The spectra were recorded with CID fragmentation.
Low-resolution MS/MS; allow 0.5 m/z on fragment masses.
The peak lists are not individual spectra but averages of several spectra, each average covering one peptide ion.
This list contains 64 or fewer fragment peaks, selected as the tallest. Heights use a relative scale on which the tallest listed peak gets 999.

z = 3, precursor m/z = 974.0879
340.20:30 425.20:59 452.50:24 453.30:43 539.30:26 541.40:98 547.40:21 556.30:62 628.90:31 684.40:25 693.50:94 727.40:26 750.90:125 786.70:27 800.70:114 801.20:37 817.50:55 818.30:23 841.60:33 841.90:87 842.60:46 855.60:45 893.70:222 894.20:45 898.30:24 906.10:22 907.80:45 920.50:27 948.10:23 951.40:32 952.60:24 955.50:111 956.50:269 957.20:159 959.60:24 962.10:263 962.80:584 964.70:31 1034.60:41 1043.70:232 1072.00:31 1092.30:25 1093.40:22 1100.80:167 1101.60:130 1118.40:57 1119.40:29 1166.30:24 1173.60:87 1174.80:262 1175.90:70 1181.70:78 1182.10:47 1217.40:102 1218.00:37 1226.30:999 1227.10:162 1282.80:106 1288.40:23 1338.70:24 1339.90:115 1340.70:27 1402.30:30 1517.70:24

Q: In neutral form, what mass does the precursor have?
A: Taking the proton mass 1.00728 off the m/z and then multiplying by 3 gives 2919.242 Da.

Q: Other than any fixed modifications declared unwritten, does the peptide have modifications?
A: No, nothing to report.

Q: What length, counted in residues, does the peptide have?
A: Its length is 24 residues.

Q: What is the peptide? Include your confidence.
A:
1. QNNICFDNWWVDEYHTQADHSAAR | secure, 99%

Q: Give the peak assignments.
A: y5 at 541.40, y7 at 727.40, y9 at 956.50, y10(2+) at 547.40, y11(2+) at 628.90, y12(2+) at 693.50, y13(2+) at 750.90, y14(2+) at 800.70, y17(2+) at 1043.70, y18(2+) at 1100.80, y19(2+) at 1174.80, y20(2+) at 1226.30, y21(2+) at 1282.80, y22(2+) at 1339.90, b3-NH3 at 340.20, b4-NH3 at 453.30, b5-NH3 at 556.30, b9-NH3 at 1118.40, b12-H2O at 1517.70, y15(2+) or y22(3+) at 893.70, y20-H2O(2+) or y20-NH3(2+) at 1217.40, b9-NH3+i at 1119.40

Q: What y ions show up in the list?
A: y5, y7, y9, y10, y11, y12, y13, y14, y17, y18, y19, y20, y21 and y22.

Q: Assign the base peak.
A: m/z: 1226.30 | Ion: y20(2+) | Description: the last 20 residues (CFDNWWVDEYHTQADHSAAR), charge 2+